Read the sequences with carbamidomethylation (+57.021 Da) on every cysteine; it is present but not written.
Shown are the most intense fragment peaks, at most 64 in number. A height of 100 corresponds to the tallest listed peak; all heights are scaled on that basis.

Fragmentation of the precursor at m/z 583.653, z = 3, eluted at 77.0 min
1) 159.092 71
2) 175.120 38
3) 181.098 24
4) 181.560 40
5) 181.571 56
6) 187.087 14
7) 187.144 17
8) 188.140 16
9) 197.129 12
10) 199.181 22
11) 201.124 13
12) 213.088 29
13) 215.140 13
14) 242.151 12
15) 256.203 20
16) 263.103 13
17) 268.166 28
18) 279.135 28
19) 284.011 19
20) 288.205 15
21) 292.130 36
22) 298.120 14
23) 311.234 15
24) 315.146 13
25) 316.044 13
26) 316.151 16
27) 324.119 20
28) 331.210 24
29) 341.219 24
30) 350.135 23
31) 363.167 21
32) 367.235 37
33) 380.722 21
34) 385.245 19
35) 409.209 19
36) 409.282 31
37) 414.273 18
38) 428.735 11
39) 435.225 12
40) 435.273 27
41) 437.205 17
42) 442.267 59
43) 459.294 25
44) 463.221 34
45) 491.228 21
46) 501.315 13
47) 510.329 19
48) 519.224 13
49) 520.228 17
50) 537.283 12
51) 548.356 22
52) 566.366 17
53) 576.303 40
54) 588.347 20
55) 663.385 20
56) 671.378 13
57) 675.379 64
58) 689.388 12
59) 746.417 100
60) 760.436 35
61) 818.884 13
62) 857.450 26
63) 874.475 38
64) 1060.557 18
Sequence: LSDFLIWQASSK(+42.01)GVR - 99%
PTMs: acetylation on K12
Elemental formula: C80H125N21O23
Calculated mass: 1747.9257 Da
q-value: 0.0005
Protein: Dehydrodolichyl diphosphate synthase complex subunit RER2 (RER2, P35196)
Precursor neutral mass: 1747.937 Da
Assigned peaks: 159.092 = imm(W), 175.120 = y1+, 201.124 = b2+, 316.151 = b3+, 331.210 = y3+, 350.135 = int(SDF), 428.735 = y8-H2O++, 435.225 = a4+, 463.221 = b4+, 501.315 = y4+, 576.303 = b5+, 588.347 = y5+, 671.378 = b6-H2O+, 675.379 = y6+, 689.388 = b6+, 746.417 = y7+, 857.450 = b7-H2O+, 874.475 = y8+, 1060.557 = y9+

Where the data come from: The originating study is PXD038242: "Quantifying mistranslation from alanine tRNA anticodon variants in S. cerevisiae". Sample organism: Saccharomyces cerevisiae. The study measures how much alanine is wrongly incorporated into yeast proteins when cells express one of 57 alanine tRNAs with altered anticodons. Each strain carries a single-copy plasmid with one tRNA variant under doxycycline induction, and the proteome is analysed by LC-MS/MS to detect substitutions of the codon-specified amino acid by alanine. Sample details: material: cells; medium: medium lacking leucine and uracil. Protein cleavage by trypsin. The instrument in this experiment was Orbitrap Eclipse; ions were fragmented by HCD.